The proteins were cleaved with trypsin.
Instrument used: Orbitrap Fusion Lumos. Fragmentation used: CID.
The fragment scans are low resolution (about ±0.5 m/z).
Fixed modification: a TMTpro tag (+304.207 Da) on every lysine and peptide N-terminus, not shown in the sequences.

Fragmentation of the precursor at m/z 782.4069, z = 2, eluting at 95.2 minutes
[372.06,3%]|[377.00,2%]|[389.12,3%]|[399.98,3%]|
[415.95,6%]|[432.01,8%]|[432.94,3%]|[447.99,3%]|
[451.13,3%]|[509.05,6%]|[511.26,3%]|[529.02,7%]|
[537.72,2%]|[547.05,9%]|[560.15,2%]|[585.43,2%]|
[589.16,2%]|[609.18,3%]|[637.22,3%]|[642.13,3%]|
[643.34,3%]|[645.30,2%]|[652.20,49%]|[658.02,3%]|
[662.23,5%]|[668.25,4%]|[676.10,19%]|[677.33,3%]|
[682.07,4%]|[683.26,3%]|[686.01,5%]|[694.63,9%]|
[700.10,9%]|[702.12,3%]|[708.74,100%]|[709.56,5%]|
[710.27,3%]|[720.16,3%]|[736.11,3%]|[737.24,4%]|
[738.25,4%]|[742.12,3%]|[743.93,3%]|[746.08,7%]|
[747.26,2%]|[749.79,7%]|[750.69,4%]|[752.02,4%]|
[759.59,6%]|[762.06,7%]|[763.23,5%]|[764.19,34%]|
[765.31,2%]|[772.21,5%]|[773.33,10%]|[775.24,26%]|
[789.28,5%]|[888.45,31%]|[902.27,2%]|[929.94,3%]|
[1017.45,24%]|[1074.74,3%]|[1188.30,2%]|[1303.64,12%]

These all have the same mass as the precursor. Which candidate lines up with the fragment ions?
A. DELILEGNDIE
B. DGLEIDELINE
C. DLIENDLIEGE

A: DELILEGNDIE.

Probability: 99%
Fragment matches: 529.02 y5-H2O | 547.05 y5 | 662.23 b3 | 676.10 y6 | 772.21 y7-NH3 | 773.33 prec-H2O^2 | 775.24 b4 | 789.28 y7 | 888.45 b5 | 902.27 y8 | 1017.45 b6 | 1303.64 b9